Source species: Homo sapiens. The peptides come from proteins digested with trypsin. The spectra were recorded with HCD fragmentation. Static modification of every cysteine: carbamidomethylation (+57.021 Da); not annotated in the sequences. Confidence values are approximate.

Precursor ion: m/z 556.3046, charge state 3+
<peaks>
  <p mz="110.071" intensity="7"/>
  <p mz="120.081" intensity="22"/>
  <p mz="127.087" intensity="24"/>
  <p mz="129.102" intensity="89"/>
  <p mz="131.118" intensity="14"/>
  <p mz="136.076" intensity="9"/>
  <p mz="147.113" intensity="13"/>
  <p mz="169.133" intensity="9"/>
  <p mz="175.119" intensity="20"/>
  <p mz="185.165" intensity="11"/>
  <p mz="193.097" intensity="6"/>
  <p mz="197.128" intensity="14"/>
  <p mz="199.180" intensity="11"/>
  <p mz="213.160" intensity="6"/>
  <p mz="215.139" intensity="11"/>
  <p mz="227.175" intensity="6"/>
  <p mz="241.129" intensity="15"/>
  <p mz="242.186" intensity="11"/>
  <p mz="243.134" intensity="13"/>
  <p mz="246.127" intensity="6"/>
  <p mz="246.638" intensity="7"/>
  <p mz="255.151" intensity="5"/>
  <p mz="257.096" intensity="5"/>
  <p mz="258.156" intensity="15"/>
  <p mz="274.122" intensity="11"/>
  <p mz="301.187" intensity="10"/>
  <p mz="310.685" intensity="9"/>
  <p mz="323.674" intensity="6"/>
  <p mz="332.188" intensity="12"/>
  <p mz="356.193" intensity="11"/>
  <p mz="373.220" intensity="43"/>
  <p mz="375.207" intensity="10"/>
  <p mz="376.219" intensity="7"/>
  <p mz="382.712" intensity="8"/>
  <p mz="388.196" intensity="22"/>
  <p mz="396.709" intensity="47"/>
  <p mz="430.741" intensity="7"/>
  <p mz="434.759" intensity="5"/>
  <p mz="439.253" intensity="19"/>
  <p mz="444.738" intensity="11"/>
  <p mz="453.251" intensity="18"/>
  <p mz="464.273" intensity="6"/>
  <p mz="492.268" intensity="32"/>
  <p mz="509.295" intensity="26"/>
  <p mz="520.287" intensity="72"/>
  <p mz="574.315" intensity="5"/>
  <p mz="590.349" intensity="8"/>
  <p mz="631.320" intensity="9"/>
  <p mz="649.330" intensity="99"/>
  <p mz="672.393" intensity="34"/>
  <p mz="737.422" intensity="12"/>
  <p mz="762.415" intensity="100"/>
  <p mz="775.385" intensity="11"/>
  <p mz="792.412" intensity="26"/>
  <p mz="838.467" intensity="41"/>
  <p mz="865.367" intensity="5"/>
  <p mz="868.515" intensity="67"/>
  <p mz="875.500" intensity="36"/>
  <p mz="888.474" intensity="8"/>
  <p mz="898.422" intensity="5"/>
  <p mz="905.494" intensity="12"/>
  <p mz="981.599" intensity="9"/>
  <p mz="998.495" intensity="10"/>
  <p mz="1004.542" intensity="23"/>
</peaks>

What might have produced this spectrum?
TRPHK(+43.01)EILEFPTR
Confidence: near certain, 99%

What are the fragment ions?
175.119 -> y1; 373.220 -> y3; 520.287 -> y4; 649.330 -> y5; 762.415 -> y6; 875.500 -> y7; 1004.542 -> y8; 258.156 -> b2; 492.268 -> b4; 246.638 -> b4(2+); 332.188 -> b5(2+); 792.412 -> b6; 396.709 -> b6(2+); 905.494 -> b7; 453.251 -> b7(2+); 574.315 -> b9(2+); 356.193 -> y3-17; 631.320 -> y5-18; 241.129 -> b2-17; 323.674 -> b5-17(2+); 775.385 -> b6-17; 388.196 -> b6-17(2+); 888.474 -> b7-17; 444.738 -> b7-17(2+); 464.273 -> a4; 199.180 -> IL-28 internal; 215.139 -> EI-28 internal; 227.175 -> IL internal; 243.134 -> EI internal; 110.071 -> Imm-H; 120.081 -> Imm-F